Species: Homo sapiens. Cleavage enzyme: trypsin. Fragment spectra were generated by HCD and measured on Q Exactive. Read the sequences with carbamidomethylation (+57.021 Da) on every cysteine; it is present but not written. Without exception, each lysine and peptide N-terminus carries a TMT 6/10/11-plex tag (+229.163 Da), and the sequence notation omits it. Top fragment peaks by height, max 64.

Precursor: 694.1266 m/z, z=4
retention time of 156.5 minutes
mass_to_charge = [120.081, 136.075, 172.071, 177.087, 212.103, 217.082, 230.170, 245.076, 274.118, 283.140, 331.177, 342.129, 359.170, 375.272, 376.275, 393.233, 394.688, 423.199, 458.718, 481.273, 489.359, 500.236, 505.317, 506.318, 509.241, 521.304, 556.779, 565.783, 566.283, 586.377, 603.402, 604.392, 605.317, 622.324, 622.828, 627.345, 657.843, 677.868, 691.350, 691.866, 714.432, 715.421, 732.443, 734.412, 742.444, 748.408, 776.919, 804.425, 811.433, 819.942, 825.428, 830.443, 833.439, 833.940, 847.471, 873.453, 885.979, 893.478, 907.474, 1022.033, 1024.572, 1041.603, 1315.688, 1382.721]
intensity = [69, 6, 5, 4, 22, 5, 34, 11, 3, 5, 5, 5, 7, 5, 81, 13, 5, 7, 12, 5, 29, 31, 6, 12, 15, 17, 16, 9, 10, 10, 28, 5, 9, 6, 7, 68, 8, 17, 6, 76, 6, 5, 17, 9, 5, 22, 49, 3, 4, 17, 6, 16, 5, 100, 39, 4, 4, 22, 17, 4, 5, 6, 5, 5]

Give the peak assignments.
m/z 376.275: y1
m/z 489.359: y2
m/z 603.402: y3
m/z 732.443: y4
m/z 847.471: y5
m/z 393.233: b1
m/z 506.318: b2
m/z 1041.603: b7
m/z 521.304: b7^2
m/z 627.345: b9^2
m/z 1382.721: b10
m/z 691.866: b10^2
m/z 748.408: b11^2
m/z 776.919: b12^2
m/z 833.940: b13^2
m/z 907.474: b14^2
m/z 586.377: y3-NH3
m/z 714.432: y4-H2O
m/z 715.421: y4-NH3
m/z 830.443: y5-NH3
m/z 742.444: b4-NH3
m/z 1024.572: b7-NH3
m/z 825.428: b13-NH3^2
m/z 172.071: int. GN
m/z 212.103: int. NP
m/z 217.082: int. DE-CO
m/z 245.076: int. DE
m/z 283.140: int. PAN
m/z 342.129: int. PDE
m/z 120.081: Imm-F
m/z 136.075: Imm-Y
m/z 230.170: tag ion

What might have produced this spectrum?
1. YLPRPANPDEIGNFIDENLK | high, 99%

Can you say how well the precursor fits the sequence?
Calculated m/z 694.1286 implies an error of -2.9 ppm.